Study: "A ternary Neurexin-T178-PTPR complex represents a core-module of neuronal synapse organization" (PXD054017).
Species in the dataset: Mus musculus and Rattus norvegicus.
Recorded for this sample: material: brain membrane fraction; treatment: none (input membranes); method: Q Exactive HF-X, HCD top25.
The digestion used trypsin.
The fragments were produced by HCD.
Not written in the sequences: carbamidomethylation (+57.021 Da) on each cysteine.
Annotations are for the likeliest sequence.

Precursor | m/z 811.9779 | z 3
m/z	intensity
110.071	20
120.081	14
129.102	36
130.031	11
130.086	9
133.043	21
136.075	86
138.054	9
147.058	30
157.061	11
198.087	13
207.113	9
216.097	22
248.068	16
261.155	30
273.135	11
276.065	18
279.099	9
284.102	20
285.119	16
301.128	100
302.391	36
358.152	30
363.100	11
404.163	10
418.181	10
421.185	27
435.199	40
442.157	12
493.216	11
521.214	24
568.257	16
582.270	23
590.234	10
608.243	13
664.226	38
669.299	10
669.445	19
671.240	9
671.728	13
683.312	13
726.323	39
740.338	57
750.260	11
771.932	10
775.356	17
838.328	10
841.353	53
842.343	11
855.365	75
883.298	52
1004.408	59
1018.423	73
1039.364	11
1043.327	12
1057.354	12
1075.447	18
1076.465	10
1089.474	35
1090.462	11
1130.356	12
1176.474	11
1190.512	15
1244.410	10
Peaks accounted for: -
Best hit: unknown